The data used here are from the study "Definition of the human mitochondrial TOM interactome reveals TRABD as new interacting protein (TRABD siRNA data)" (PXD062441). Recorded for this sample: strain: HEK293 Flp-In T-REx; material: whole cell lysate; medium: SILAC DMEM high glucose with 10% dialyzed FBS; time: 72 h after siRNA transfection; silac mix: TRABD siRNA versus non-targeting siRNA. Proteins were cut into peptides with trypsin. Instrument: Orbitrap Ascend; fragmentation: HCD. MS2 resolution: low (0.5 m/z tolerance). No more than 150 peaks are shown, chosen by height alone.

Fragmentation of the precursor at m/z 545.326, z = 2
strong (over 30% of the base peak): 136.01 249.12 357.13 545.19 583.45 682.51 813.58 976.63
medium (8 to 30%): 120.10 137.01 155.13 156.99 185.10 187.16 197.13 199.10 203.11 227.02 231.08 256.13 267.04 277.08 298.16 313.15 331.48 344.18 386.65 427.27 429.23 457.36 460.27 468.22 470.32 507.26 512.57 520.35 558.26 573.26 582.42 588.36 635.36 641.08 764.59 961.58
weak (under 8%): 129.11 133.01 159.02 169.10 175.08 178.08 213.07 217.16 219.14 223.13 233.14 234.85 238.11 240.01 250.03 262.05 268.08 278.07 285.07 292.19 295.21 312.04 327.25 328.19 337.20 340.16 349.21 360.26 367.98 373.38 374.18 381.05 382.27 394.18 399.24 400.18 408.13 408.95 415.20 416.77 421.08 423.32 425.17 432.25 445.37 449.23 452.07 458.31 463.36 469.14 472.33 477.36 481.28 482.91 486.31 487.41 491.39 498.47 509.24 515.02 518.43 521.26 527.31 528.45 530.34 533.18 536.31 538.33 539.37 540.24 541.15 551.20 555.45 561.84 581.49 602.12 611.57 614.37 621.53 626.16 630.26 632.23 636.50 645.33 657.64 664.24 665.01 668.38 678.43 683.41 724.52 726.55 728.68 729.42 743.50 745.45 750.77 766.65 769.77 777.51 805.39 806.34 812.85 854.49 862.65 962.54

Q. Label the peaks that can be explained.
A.
* 155.13 = y1
* 256.13 = y2
* 357.13 = y3
* 470.32 = y4
* 583.45 = y5
* 682.51 = y6
* 813.58 = y7
* 976.63 = y8
* 277.08 = b2
* 408.13 = b3
* 507.26 = b4
* 249.12 = a2
* 136.01 = imm(Y)
* 683.41 = y6 13C

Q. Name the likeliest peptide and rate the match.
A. LYMVLITTK[Label:13C(6)15N(2)] - very high